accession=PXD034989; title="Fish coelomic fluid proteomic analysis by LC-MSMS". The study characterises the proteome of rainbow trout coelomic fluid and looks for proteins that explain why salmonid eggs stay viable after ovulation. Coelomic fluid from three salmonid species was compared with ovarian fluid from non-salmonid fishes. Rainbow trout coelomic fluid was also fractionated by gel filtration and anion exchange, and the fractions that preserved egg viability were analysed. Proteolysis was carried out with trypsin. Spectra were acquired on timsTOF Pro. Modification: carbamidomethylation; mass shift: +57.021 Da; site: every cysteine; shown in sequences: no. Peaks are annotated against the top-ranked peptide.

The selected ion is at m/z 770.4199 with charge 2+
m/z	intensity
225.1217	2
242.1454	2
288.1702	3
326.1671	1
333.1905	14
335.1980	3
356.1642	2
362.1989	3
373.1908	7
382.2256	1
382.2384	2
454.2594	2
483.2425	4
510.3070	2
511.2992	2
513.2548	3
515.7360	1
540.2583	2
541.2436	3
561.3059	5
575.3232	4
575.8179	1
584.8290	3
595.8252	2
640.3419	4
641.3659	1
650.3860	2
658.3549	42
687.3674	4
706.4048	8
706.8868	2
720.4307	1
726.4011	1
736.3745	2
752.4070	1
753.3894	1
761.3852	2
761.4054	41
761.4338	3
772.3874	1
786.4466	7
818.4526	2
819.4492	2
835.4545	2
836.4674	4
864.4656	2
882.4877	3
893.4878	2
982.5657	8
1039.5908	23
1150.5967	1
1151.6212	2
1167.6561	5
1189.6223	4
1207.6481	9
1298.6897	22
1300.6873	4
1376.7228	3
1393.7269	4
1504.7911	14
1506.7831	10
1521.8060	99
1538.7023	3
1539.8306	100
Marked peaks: 1539.8306 [p], 658.3549 [y5], 761.4054 [p-H2O^2], 1039.5908 [y9], 1298.6897 [y11], 333.1905 [y2], 1207.6481 [b11], 982.5657 [y8], 706.4048 [y12^2], 373.1908 [b3], 786.4466 [y6], 561.3059 [y4], 1167.6561 [y10], 1393.7269 [b12], 1189.6223 [b11-H2O], 640.3419 [y5-H2O], 483.2425 [b4-H2O], 575.3232 [y10-H2O^2], 882.4877 [b8], 1376.7228 [b12-NH3], 541.2436 [b5-NH3], 650.3860 [internal-PVKPLD], 511.2992 [y9-H2O^2], 225.1217 [b2-NH3], 356.1642 [b3-NH3], 595.8252 [b11-NH3^2], 540.2583 [b5-H2O], 736.3745 [b7-H2O], 864.4656 [b8-H2O], 242.1454 [b2], 575.8179 [y10-NH3^2]
Assignment: QLMQGPVKPLDWK
Posterior probability: 0.99
Molecular formula: C71H114N18O18S; Theoretical neutral mass: 1538.8279 Da; Precursor error: -1.7 ppm; Share of listed intensity explained: 64%; Bonds covered: 10 of 12; Order taken from the database: P6-V7, L10-D11